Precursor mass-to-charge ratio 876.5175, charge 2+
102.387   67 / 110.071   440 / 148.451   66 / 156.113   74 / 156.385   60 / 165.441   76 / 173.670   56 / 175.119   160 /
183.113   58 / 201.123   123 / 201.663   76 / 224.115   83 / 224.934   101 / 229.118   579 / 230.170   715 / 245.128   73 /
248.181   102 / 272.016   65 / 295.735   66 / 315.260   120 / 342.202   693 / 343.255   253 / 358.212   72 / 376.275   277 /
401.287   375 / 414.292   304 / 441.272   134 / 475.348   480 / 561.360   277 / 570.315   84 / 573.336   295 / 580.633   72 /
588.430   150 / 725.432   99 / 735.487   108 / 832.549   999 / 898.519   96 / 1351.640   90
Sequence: DILVEVNHPFIVK(tmt)
Confidence in the match: 99%
Mods: a TMT 6/10/11-plex tag on K13
Calculated mass: 1751.0184 Da
Mass error: +1.1 ppm
Intensity explained: 61%
Cleavages seen: 9 of 12
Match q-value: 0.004
Observed mass: 1751.020 Da
Stretches of unproven order: D1-I2, V6-H8
Peak labels:
102.387   67 [n/a] / 110.071   440 [H immonium] / 148.451   66 [n/a] / 156.113   74 [n/a] / 156.385   60 [n/a] / 165.441   76 [n/a] / 173.670   56 [n/a] / 175.119   160 [n/a] /
183.113   58 [n/a] / 201.123   123 [a2] / 201.663   76 [n/a] / 224.115   83 [n/a] / 224.934   101 [n/a] / 229.118   579 [b2] / 230.170   715 [intact tag] / 245.128   73 [PF internal] /
248.181   102 [n/a] / 272.016   65 [n/a] / 295.735   66 [n/a] / 315.260   120 [n/a] / 342.202   693 [b3] / 343.255   253 [n/a] / 358.212   72 [PFI internal] / 376.275   277 [y1] /
401.287   375 [n/a] / 414.292   304 [n/a] / 441.272   134 [b4] / 475.348   480 [y2] / 561.360   277 [n/a] / 570.315   84 [b5] / 573.336   295 [n/a] / 580.633   72 [n/a] /
588.430   150 [y3] / 725.432   99 [n/a] / 735.487   108 [y4] / 832.549   999 [y5] / 898.519   96 [n/a] / 1351.640   90 [n/a]

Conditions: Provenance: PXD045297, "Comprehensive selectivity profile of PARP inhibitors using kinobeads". Source species: Homo sapiens. Sample details: material: lysate mix of HEK293, K-562, HepG2 cells and placenta; method: kinobeads pull-down, TMT labelled. Cleavage enzyme: trypsin.